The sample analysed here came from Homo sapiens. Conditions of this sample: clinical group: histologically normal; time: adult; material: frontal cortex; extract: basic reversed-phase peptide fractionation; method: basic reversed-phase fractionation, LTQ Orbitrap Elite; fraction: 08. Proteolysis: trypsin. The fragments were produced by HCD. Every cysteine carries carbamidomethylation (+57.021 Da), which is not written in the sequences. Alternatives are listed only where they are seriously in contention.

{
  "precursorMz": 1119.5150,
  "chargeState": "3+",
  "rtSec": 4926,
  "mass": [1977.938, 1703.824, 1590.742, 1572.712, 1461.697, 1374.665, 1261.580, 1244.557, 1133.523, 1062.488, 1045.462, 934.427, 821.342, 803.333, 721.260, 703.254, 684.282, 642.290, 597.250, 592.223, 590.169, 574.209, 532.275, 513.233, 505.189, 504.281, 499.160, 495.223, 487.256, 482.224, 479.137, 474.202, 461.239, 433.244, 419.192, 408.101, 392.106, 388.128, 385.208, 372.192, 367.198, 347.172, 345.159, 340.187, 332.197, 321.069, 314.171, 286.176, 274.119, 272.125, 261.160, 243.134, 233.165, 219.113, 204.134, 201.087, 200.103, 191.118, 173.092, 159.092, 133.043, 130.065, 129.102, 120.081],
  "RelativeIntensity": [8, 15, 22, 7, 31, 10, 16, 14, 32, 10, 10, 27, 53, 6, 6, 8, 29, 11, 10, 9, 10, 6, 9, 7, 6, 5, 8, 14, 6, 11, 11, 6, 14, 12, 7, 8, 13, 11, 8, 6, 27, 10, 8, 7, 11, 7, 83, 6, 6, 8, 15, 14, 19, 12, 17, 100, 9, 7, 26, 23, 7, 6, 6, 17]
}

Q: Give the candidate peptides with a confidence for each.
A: AELFAQSCCALESWLESLQAQLHSDDYGK
Confidence: secure, 99%

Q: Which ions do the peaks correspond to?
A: 204.134: y2+ +GK, 367.198: y3+ +Y, 482.224: y4+ +D, 597.250: y5+ +D, 684.282: y6+ +S, 821.342: y7+ +H, 934.427: y8+ +L, 1062.488: y9+ +Q, 1133.523: y10+ +A, 1261.580: y11+ +Q, 1374.665: y12+ +L, 1461.697: y13+ +S, 1590.742: y14+ +E, 1703.824: y15+ +L, 201.087: b2+ +AE, 314.171: b3+ +L, 461.239: b4+ +F, 532.275: b5+ +A, 129.102: y1-H2O+, 803.333: y7-H2O+, 1045.462: y9-NH3+, 1244.557: y11-NH3+, 173.092: a2+, 286.176: a3+, 433.244: a4+, 504.281: a5+, 191.118: FA-CO internal, 200.103: AQ internal, 219.113: FA internal, 233.165: LF-CO internal, 243.134: EL internal, 261.160: LF internal, 274.119: SW internal, 321.069: CC internal, 332.197: LFA internal, 345.159: CAL internal, 347.172: FAQ internal, 392.106: CCA internal, 408.101: SCC internal, 474.202: CALE internal, 479.137: SCCA internal, 505.189: CCAL internal, 120.081: imm F, 133.043: imm C(cam), 159.092: imm W

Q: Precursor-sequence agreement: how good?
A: With a calculated m/z of 1119.5115, the error comes to +3.2 ppm.